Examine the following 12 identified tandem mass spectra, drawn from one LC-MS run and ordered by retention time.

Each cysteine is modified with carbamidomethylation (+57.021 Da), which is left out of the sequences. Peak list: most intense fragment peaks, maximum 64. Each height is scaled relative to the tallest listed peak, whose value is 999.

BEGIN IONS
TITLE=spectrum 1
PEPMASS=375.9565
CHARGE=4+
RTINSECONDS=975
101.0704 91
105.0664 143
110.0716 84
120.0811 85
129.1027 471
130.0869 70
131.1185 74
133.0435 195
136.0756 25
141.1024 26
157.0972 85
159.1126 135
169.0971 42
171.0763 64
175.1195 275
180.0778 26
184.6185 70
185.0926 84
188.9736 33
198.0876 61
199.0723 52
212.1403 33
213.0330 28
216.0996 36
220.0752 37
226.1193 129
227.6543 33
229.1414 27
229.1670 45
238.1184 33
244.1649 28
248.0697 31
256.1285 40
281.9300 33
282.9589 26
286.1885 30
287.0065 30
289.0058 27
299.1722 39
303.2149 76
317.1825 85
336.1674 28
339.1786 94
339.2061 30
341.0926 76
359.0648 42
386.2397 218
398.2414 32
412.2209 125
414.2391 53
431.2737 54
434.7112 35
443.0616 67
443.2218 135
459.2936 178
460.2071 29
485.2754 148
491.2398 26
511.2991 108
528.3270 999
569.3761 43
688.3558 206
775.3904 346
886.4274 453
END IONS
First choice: TKSPALQSCPQKR (98%)
Fragment matches:
- imm. Q, 101.07
- imm. C(cam), 133.04
- PA-CO internal, 141.10
- SP-CO internal, 157.10
- PA internal, 169.10
- y1, 175.12
- SP internal, 185.09
- QS-H2O internal, 198.09
- b2-H2O, 212.14
- QS internal, 216.10
- SC-CO internal, 220.08
- PQ internal, 226.12
- SPA-H2O internal, 238.12
- SC internal, 248.07
- SPA internal, 256.13
- y2-NH3, 286.19
- b3-H2O, 299.17
- y2, 303.21
- b3, 317.18
- y5-NH3 2+, 336.17
- a4, 386.24
- b4, 414.24
- y3, 431.27
- y7-H2O 2+, 443.22
- b5, 485.28
- y4-NH3, 511.30
- y4, 528.33
- y5, 688.36
- y6, 775.39
- y7-NH3, 886.43

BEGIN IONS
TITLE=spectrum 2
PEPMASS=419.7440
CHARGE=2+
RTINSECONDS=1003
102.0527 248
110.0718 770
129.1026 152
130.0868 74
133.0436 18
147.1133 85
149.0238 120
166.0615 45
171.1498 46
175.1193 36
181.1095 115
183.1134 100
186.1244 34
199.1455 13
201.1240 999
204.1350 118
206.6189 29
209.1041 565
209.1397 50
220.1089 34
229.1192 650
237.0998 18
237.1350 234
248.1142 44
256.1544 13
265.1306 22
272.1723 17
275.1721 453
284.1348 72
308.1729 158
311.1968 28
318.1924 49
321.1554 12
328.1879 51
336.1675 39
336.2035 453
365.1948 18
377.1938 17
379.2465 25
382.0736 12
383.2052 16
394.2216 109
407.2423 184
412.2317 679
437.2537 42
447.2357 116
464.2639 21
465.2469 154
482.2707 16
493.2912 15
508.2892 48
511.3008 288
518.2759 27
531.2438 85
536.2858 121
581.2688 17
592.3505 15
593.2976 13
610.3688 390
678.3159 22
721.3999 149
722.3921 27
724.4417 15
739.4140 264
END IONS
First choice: VEVVHAGK (99%)
Fragment matches:
- imm. H, 110.07
- y1-H2O, 129.10
- y1-NH3, 130.09
- y1, 147.11
- VV-CO internal, 171.15
- HA-CO internal, 181.11
- y2-H2O, 186.12
- VV internal, 199.15
- a2, 201.12
- y2, 204.14
- y4 2+, 206.62
- HA internal, 209.10
- VH-CO internal, 209.14
- b2, 229.12
- VH internal, 237.14
- y5 2+, 256.15
- y3, 275.17
- VHA internal, 308.17
- b3, 328.19
- VVH internal, 336.20
- VHAG internal, 365.19
- y4-H2O, 394.22
- VVHA internal, 407.24
- y4, 412.23
- EVVH internal, 465.25
- y5, 511.30
- y6, 610.37
- y7-H2O, 721.40
- y7-NH3, 722.39
- y7, 739.41

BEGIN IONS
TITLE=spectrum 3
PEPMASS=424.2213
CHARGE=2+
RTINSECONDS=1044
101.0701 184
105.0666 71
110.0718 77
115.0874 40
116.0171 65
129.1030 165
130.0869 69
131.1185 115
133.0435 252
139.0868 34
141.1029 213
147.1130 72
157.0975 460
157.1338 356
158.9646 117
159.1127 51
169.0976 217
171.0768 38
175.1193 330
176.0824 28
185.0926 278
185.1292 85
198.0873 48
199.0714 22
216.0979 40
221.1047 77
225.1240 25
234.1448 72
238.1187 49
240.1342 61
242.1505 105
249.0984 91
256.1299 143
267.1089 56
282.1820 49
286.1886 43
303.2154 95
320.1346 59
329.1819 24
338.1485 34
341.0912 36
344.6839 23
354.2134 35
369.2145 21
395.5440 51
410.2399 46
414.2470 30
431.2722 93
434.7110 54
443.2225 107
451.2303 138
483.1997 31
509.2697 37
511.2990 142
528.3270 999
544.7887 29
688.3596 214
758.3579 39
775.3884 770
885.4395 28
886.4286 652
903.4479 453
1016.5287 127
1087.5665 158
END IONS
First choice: EHAYLSK (85%)
Fragment matches:
- imm. H, 110.07
- y1-H2O, 129.10
- y1-NH3, 130.09
- y1, 147.11
- y2, 234.14
- b2-H2O, 249.10
- b2, 267.11
- b3-H2O, 320.13
- b3, 338.15
- b4-H2O, 483.20
Likely interfering peptide: SPALQSCPQKR (3+, m/z 424.56): y1 175.12, b2 185.09, b3 256.13, y2 303.22, b4 369.21, y3 431.27, y4 528.33, y5 688.36, y6 775.39, y7 903.45, y8 1016.53, y9 1087.57

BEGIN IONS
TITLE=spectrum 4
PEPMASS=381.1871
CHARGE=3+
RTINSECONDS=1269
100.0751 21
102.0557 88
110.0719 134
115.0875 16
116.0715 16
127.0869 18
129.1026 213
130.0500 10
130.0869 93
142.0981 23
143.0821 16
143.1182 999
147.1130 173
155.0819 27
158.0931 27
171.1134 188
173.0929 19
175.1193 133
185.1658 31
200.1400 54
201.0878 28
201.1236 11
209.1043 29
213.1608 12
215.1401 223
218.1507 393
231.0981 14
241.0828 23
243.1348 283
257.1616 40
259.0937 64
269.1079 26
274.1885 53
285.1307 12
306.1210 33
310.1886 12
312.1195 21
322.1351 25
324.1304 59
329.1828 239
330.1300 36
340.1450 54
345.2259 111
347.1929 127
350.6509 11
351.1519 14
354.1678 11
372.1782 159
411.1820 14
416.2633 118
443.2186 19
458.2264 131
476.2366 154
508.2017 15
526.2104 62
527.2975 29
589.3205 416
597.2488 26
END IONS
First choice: AMHADAEAAVR (99%)
Fragment matches:
- imm. E, 102.06
- imm. H, 110.07
- y1-NH3, 158.09
- y1, 175.12
- y2-NH3, 257.16
- y2, 274.19
- b3-H2O, 322.14
- b3, 340.15
- y3, 345.23
- b4, 411.18
- y4, 416.26
- b5-H2O, 508.20
- b5, 526.21
- y5-H2O, 527.30
- b6, 597.25

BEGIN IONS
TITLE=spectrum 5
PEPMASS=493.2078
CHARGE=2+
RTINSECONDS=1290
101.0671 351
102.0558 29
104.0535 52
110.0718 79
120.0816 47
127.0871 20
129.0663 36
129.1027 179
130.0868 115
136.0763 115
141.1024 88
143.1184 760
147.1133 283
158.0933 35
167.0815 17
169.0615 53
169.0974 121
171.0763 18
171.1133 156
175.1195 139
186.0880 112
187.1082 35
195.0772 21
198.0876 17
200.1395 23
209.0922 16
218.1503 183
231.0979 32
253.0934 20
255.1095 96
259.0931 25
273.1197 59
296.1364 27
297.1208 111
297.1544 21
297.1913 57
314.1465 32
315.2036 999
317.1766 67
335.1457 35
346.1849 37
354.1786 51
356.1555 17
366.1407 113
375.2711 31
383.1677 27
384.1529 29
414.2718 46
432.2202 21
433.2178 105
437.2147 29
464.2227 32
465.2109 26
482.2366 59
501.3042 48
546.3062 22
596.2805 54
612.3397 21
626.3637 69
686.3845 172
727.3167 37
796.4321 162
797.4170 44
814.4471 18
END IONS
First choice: EEMYSGGGR (90%)
Fragment matches:
- a1, 102.06
- imm. M, 104.05
- imm. Y, 136.08
- y1-NH3, 158.09
- y1, 175.12
- a2, 231.10
- b2, 259.09
- y4, 346.18
- y5, 433.22
- y6, 596.28
- y7, 727.32
Likely interfering peptide: GLQGQSVPAK (2+, m/z 492.78): y1 147.11, b2 171.11, y2 218.15, y3 315.20, y4 414.27, y5 501.30, y7 686.38, y8 814.45

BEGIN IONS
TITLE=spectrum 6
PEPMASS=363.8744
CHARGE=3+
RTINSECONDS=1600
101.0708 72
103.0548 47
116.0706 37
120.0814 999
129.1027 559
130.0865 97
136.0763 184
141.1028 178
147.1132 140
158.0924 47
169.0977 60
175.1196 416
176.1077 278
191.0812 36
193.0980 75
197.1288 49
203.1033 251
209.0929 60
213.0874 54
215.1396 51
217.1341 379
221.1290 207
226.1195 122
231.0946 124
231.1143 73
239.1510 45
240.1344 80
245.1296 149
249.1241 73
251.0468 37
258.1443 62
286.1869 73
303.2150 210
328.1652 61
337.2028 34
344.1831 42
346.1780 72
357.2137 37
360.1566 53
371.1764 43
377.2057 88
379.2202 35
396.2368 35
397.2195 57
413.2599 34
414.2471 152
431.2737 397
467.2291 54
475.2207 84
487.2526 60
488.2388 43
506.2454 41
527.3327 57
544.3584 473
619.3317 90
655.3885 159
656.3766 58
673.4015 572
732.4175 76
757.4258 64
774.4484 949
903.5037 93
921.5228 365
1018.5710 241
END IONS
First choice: APFTEIQKR (99%)
Fragment matches:
- imm. Q, 101.07
- imm. F, 120.08
- a2, 141.10
- y1-NH3, 158.09
- b2, 169.10
- y1, 175.12
- PF-CO internal, 217.13
- FT-CO internal, 221.13
- FT-H2O internal, 231.11
- PF internal, 245.13
- FT internal, 249.12
- y2-NH3, 286.19
- y2, 303.22
- PFT-H2O internal, 328.17
- y5 2+, 337.20
- TEI internal, 344.18
- PFT internal, 346.18
- y3-H2O, 413.26
- y3-NH3, 414.25
- y3, 431.27
- PFTE internal, 475.22
- y4-NH3, 527.33
- y4, 544.36
- y5-H2O, 655.39
- y5-NH3, 656.38
- y5, 673.40
- y6-NH3, 757.43
- y6, 774.45
- y7-H2O, 903.50
- y7, 921.52
- y8, 1018.57

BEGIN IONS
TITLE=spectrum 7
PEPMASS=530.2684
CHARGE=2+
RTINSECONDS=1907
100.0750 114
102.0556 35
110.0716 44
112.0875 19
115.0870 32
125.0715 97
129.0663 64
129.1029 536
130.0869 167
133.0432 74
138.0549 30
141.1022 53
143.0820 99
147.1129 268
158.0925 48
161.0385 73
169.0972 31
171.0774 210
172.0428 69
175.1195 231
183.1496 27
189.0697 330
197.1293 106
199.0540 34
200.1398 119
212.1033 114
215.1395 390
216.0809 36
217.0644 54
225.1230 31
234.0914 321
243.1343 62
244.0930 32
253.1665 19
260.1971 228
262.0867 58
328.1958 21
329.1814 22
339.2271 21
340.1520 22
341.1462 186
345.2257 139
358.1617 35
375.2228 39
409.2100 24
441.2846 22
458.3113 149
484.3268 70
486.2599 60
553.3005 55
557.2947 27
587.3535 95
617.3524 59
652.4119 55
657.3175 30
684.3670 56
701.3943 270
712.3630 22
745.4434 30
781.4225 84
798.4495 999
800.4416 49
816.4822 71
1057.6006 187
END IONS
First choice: CTPNEIGIR (99%)
Fragment matches:
- imm. E, 102.06
- imm. R-NH3, 112.09
- a1, 133.04
- y1-NH3, 158.09
- y1, 175.12
- a2, 234.09
- b2, 262.09
- y3-NH3, 328.20
- PNE internal, 341.15
- y3, 345.23
- y4-NH3, 441.28
- y4, 458.31
- y5, 587.35
- y6-NH3, 684.37
- y6, 701.39
- y7-NH3, 781.42
- y7, 798.45

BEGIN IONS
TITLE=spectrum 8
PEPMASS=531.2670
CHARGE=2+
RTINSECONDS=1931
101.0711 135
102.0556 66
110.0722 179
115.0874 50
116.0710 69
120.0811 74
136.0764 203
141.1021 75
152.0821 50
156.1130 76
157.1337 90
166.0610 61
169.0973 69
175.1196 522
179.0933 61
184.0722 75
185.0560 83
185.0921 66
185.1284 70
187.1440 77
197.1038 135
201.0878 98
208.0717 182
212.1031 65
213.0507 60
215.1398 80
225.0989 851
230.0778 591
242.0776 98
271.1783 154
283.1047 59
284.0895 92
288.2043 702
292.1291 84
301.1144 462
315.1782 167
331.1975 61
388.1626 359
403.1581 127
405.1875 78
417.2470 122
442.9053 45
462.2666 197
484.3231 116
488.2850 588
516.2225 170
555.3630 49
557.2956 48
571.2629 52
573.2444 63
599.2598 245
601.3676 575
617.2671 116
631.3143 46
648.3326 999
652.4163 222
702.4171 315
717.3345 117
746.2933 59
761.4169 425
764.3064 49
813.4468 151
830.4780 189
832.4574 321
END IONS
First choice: NDAIGESLSR (95%)
Fragment matches:
- imm. E, 102.06
- y1, 175.12
- b2-NH3, 213.05
- b2, 230.08
- b3-H2O, 283.10
- b3-NH3, 284.09
- b3, 301.11
- y4, 462.27
- y6, 648.33
- y7, 761.42
- y8, 832.46
Likely interfering peptide: SHYQTM[Oxidation]QTLAEIR (3+, m/z 531.93): b2 225.10, y2 288.20, b3 388.16, y3 417.25, y4 488.29, b4 516.22, y5 601.37, b5 617.27, y6 702.42, b6 764.31, y7 830.48

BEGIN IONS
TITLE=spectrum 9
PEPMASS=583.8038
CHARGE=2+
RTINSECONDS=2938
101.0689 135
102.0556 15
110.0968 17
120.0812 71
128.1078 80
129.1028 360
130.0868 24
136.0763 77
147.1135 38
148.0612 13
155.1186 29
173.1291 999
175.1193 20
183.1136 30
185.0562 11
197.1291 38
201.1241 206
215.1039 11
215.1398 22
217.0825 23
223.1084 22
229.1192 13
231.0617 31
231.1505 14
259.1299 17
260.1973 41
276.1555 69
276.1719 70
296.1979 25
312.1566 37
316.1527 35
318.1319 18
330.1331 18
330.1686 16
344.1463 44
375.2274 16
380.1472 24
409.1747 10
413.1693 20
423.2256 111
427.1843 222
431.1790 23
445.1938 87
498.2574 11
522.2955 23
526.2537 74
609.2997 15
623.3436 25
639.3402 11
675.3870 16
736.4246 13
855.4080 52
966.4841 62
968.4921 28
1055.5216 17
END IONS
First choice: TVDDITVFKE (99%)
Fragment matches:
- imm. E, 102.06
- imm. F, 120.08
- y1, 148.06
- a2, 173.13
- b2-H2O, 183.11
- IT-H2O internal, 197.13
- b2, 201.12
- VD internal, 215.10
- IT internal, 215.14
- DI internal, 229.12
- DD internal, 231.06
- y2-NH3, 259.13
- y2, 276.16
- FK internal, 276.17
- DIT-H2O internal, 312.16
- b3, 316.15
- VDD internal, 330.13
- DIT internal, 330.17
- DDI internal, 344.15
- b4-H2O, 413.17
- y3, 423.23
- b4, 431.18
- DDIT internal, 445.19
- y4, 522.30
- b5-H2O, 526.25
- y5, 623.34
- y6, 736.42
- y8, 966.48

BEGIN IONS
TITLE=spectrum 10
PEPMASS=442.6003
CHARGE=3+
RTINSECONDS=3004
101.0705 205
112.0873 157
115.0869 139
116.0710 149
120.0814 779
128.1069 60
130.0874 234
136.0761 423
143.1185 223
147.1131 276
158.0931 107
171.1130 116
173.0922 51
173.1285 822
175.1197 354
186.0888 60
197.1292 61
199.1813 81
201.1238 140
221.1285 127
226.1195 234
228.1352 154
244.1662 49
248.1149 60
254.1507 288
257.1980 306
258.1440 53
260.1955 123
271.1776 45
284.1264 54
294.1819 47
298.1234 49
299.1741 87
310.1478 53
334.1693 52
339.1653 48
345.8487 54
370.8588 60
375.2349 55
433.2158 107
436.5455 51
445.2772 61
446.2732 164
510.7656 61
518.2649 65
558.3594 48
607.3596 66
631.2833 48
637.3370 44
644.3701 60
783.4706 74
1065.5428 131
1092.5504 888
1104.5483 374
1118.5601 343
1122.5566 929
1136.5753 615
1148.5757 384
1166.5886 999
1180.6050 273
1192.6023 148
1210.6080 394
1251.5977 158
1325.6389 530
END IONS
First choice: TVGLTAPQINALK (90%)
Fragment matches:
- imm. Q, 101.07
- y1-NH3, 130.09
- y1, 147.11
- a2, 173.13
- b2, 201.12
- b3, 258.14
- y2, 260.20
- y4, 445.28
- y5, 558.36
- y7, 783.47

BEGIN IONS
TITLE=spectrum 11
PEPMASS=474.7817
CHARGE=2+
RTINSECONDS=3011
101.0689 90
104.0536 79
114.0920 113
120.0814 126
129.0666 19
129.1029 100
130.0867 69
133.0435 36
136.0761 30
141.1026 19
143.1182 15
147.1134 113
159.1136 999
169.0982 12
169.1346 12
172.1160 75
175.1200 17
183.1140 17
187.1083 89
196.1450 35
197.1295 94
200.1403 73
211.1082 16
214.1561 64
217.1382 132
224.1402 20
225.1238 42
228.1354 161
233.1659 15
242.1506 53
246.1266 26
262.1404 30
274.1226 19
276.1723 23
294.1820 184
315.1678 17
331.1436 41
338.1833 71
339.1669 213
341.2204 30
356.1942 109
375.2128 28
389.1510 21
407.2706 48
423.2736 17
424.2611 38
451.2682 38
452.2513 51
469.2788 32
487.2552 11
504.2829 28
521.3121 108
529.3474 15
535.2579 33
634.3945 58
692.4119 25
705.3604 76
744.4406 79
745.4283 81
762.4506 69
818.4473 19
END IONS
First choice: SVQINLFK (99%)
Fragment matches:
- imm. F, 120.08
- y1-H2O, 129.10
- y1-NH3, 130.09
- y1, 147.11
- a2, 159.11
- b2-H2O, 169.10
- b2, 187.11
- VQ-CO internal, 200.14
- QI-CO internal, 214.16
- VQ internal, 228.14
- QI internal, 242.15
- y2-H2O, 276.17
- y2, 294.18
- b3, 315.17
- VQI internal, 341.22
- QIN internal, 356.19
- y3, 407.27
- QINL internal, 469.28
- y4-NH3, 504.28
- y4, 521.31
- y5, 634.39
- y6-NH3, 745.43
- y6, 762.45

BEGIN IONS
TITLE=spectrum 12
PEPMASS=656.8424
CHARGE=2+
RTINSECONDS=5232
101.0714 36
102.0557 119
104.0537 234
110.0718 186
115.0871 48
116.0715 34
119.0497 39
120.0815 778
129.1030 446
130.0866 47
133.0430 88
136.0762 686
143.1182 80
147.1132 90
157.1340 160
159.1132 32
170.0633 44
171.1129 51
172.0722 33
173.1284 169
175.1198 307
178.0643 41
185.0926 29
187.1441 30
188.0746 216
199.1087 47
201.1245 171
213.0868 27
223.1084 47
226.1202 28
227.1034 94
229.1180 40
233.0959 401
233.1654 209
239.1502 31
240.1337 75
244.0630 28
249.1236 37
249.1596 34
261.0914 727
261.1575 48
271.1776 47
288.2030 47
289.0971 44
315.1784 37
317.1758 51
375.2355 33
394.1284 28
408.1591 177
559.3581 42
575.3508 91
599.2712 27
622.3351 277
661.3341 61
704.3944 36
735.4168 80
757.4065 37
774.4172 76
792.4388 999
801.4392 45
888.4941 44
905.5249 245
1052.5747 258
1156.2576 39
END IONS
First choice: MEFIGLGNYIR (99%)
Fragment matches:
- imm. E, 102.06
- imm. M, 104.05
- imm. F, 120.08
- imm. Y, 136.08
- IG-CO internal, 143.12
- IG internal, 171.11
- GN internal, 172.07
- y1, 175.12
- a2, 233.10
- b2, 261.09
- y2-NH3, 271.18
- y2, 288.20
- b3, 408.16
- y5, 622.34
- y6, 735.42
- y7, 792.44
- y8-NH3, 888.49
- y8, 905.52

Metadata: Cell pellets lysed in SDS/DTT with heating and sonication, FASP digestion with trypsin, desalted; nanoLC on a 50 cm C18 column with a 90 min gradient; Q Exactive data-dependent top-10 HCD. The sample: organism: Treponema sp. T19; material: cell pellet. Digestion protease: trypsin. The spectra were recorded on Q Exactive.